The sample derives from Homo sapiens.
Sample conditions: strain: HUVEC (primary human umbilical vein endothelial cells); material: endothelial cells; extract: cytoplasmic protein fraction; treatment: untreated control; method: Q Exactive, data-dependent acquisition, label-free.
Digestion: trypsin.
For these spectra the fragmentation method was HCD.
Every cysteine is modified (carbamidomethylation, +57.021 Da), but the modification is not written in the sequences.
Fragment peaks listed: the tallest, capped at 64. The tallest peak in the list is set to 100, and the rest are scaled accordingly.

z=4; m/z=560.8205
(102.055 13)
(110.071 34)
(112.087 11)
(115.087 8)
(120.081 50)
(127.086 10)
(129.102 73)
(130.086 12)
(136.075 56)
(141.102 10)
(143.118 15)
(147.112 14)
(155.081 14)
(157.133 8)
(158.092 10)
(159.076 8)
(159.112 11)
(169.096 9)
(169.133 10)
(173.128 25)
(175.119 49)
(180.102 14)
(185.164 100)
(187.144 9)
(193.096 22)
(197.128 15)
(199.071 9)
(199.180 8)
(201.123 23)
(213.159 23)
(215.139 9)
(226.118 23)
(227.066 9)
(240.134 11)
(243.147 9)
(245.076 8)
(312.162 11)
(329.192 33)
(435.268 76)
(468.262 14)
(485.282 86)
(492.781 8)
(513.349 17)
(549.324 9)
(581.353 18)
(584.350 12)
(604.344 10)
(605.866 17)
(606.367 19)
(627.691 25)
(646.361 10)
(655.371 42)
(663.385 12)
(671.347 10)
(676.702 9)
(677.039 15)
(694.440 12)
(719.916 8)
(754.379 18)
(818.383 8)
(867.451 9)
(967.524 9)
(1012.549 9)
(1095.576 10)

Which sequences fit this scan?
VIM[+15.9949]ATNRIDILDSALLRPGR
Confidence: 0.99

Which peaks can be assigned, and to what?
imm(R-NH3) 112.087, y1-NH3 158.092, y1 175.119, a2 185.164, b2 213.159, y4++ 243.147, y3 329.192, y8++ 435.268, y4-NH3 468.262, internal TNRI 485.282, y9++ 492.781, y10++ 549.324, y5-NH3 581.353, y11++ 605.866, y11++ iso1 606.367, y17+++ 627.691, y12++ 663.385, y18+++ 676.702, y18+++ iso1 677.039, y6-NH3 694.440, y13++ 719.916, y9-NH3 967.524

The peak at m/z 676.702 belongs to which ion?
Assignment for m/z 676.702: y18+++, i.e. the last 18 residues (MATNRIDILDSALLRPGR), charge 3+.